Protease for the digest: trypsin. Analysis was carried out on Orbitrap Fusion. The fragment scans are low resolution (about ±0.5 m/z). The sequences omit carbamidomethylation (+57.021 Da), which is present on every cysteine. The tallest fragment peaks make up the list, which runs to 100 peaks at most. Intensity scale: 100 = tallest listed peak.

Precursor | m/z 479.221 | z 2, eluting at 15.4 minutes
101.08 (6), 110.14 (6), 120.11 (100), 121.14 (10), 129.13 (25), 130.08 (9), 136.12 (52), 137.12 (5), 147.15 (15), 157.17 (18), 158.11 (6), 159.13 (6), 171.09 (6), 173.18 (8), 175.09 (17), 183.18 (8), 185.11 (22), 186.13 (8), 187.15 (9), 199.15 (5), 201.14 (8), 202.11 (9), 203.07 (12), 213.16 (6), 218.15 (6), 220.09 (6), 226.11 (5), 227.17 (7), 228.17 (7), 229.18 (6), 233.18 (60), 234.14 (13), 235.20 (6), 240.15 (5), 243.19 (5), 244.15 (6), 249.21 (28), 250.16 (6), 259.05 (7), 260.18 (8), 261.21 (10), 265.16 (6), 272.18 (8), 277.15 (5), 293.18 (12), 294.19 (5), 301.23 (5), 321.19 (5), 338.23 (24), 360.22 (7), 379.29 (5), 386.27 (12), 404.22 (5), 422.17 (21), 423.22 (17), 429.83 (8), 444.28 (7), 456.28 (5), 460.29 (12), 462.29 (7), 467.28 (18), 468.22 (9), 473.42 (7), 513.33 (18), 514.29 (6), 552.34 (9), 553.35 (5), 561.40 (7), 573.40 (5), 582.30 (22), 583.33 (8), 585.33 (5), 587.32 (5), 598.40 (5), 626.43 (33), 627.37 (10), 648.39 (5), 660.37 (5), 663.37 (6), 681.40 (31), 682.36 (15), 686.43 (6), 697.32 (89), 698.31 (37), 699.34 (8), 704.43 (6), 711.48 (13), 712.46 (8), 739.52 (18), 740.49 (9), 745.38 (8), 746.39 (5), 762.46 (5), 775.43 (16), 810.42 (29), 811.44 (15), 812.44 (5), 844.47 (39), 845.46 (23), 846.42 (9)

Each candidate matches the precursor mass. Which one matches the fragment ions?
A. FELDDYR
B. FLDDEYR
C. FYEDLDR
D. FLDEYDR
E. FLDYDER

B, i.e. FLDDEYR. Matches among the b and y ions: 5 for A, 7 for B, 2 for C, 5 for D and 5 for E.

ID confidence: 99%
Peak assignments:
136.12 → immonium Y
157.17 → y1-H2O
175.09 → y1
233.18 → a2
243.19 → b2-H2O
261.21 → b2
321.19 → y2-NH3
338.23 → y2
467.28 → y3
582.30 → y4
583.33 → y4 13C
697.32 → y5
698.31 → y5 13C
810.42 → y6
811.44 → y6 13C